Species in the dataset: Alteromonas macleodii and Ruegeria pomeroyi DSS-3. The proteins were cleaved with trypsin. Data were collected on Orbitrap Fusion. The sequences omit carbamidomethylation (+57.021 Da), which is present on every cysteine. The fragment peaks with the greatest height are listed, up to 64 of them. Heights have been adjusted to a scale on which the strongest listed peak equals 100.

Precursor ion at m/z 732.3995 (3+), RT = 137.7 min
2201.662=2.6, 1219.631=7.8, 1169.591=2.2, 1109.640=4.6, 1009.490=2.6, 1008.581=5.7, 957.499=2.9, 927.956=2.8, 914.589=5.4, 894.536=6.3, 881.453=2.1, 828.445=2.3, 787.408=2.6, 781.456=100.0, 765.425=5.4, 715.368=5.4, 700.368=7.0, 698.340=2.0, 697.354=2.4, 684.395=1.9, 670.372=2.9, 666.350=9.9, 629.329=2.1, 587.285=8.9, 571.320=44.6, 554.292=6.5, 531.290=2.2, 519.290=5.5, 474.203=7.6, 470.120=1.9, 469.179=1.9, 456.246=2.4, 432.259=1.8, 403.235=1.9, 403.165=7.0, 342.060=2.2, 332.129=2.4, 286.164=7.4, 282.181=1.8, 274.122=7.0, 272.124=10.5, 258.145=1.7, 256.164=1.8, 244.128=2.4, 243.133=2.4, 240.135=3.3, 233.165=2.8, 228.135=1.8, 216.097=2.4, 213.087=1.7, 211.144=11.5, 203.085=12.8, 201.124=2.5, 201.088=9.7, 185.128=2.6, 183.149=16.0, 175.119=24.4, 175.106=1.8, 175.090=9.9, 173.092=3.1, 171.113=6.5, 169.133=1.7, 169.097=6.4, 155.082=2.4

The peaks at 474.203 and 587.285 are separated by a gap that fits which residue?
The difference is 113.082, which corresponds to leucine or isoleucine (L/I), residue mass 113.084.

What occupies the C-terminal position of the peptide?
That is arginine (R).

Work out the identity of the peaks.
169.097  int(PA)
171.113  int(GI)
173.092  int(AE-CO)
175.090  a(2)
175.119  y(1)
183.149  int(LP-CO)
185.128  int(AL)
201.088  int(AE)
201.124  int(LS)
203.085  b(2)
211.144  int(LP)
216.097  int(TN)
228.135  int(NL)
240.135  int(LSG-H2O)
243.133  int(IE)
258.145  int(LSG)
272.124  int(AEA)
274.122  b(3)
282.181  int(IPA)
286.164  y(5)++
332.129  int(MAE)
403.165  b(4)
403.235  y(3)
474.203  b(5)
554.292  y(5)-NH3
571.320  y(5)
587.285  b(6)
684.395  y(6)
700.368  b(7)
781.456  y(7)
787.408  b(8)
894.536  y(8)
957.499  b(10)
1008.581  y(9)
1109.640  y(10)
1169.591  b(12)-H2O

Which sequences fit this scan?
AMAEALLSGIETNLPIPAIDR
How sure: probable, 90%
Runners-up: nothing close

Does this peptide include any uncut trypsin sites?
Zero missed sites.